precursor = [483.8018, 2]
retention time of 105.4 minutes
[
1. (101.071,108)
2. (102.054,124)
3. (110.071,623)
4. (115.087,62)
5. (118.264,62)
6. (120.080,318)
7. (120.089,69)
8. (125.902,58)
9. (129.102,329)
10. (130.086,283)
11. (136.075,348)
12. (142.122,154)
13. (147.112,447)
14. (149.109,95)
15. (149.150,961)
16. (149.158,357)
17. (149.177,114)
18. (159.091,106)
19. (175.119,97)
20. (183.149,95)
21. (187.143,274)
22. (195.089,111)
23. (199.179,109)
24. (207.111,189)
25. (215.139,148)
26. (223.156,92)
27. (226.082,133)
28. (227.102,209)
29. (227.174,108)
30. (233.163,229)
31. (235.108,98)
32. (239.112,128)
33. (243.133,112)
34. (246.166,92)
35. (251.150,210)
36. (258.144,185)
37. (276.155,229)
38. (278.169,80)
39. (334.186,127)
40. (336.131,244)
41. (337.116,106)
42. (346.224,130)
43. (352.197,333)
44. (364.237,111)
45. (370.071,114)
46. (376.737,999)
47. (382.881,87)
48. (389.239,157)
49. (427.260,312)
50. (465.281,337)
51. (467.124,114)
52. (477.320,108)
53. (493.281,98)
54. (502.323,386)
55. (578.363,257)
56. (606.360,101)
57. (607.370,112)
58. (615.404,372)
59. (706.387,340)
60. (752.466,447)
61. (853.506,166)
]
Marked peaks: y1 +K (147.112), y2 +E (276.155), y3 +L (389.239), y4 +L (502.323), y5 +L (615.404), y6 +H (752.466), y6++ (376.737), y7 +T (853.506), y7++ (427.260), b2 +LT (215.139), b3 +H (352.197), b4 +L (465.281), b5 +L (578.363), b6++ +L (346.224), y1-H2O (129.102), y1-NH3 (130.086), y2-H2O (258.144), b3-H2O (334.186), a2 (187.143), internal-LL-CO (199.179), internal-HL-CO (223.156), internal-LL (227.174), internal-TH (239.112), internal-LE (243.133), internal-HL (251.150), internal-HLLL (477.320), imm. E (102.054), imm. H (110.071)
Top hit: LTHLLLEK
How sure: almost certain
Molecular formula: C45H79N11O12
Calculated monoisotopic mass: 965.5910 Da
Bonds covered: 7 of 7
Source protein: Retinol dehydrogenase 11 (RDH11, Q8TC12)
Position in protein: 156-163
Taxon: Homo sapiens
Termini: one end was not made by the enzyme
Order taken from the database: none

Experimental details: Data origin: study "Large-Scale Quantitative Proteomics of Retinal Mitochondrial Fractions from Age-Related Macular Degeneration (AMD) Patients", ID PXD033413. Source organism: Homo sapiens. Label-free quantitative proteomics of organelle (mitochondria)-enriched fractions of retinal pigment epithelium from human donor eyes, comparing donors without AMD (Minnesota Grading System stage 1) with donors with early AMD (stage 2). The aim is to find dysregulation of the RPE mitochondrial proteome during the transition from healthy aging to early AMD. Recorded for this sample: material: retinal pigment epithelium, organelle-enriched fraction; clinical group: no AMD (Minnesota Grading System stage 1). The protein sample was treated with trypsin for digestion. Acquisition was done on Orbitrap Fusion Lumos.